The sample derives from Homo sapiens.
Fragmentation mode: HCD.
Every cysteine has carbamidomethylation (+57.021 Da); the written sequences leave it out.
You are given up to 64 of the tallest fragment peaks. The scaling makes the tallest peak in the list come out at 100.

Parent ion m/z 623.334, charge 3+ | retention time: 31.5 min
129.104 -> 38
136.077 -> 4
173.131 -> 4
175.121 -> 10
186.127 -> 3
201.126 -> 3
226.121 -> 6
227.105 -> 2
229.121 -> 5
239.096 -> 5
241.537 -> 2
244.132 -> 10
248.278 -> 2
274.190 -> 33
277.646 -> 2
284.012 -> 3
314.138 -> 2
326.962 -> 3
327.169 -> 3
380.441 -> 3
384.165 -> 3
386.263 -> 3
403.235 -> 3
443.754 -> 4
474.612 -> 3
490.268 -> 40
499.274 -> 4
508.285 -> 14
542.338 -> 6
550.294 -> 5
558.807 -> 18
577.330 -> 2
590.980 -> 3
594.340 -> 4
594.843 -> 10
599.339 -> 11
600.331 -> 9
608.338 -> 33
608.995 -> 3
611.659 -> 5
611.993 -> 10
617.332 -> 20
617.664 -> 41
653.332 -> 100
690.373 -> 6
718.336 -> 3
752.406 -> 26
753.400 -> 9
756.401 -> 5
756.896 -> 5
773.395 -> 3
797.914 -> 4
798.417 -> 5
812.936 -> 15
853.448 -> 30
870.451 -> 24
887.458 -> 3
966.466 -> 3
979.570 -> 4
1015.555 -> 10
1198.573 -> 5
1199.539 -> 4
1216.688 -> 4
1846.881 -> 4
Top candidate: KDLGKKDTETVYSEVR - 0.99
Formula: C80H134N22O29 | Bonds covered: 13 of 15 | Protein's organism: Homo sapiens
Marked peaks:
129.104 -> 38 n/a
136.077 -> 4 imm. Y
173.131 -> 4 int(TV-CO)
175.121 -> 10 y1
186.127 -> 3 int(GK)
201.126 -> 3 int(TV)
226.121 -> 6 b2-H2O
227.105 -> 2 b2-NH3
229.121 -> 5 int(DL)
239.096 -> 5 n/a
241.537 -> 2 n/a
244.132 -> 10 b2
248.278 -> 2 n/a
274.190 -> 33 y2
277.646 -> 2 n/a
284.012 -> 3 n/a
314.138 -> 2 n/a
326.962 -> 3 n/a
327.169 -> 3 y5^2+
380.441 -> 3 n/a
384.165 -> 3 n/a
386.263 -> 3 n/a
403.235 -> 3 y3
443.754 -> 4 b8^2+
474.612 -> 3 n/a
490.268 -> 40 y4
499.274 -> 4 b9-H2O^2+
508.285 -> 14 b9^2+
542.338 -> 6 b5
550.294 -> 5 b10-NH3^2+
558.807 -> 18 b10^2+
577.330 -> 2 n/a
590.980 -> 3 n/a
594.340 -> 4 n/a
594.843 -> 10 n/a
599.339 -> 11 b11-H2O^2+
600.331 -> 9 n/a
608.338 -> 33 b11^2+
608.995 -> 3 n/a
611.659 -> 5 n/a
611.993 -> 10 n/a
617.332 -> 20 p-H2O^3+
617.664 -> 41 p-NH3^3+
653.332 -> 100 y5
690.373 -> 6 n/a
718.336 -> 3 n/a
752.406 -> 26 y6
753.400 -> 9 n/a
756.401 -> 5 y13^2+
756.896 -> 5 n/a
773.395 -> 3 n/a
797.914 -> 4 b14^2+
798.417 -> 5 b14^2+ isotope
812.936 -> 15 y14^2+
853.448 -> 30 y7
870.451 -> 24 y15^2+
887.458 -> 3 n/a
966.466 -> 3 n/a
979.570 -> 4 n/a
1015.555 -> 10 b9
1198.573 -> 5 y10
1199.539 -> 4 n/a
1216.688 -> 4 n/a
1846.881 -> 4 n/a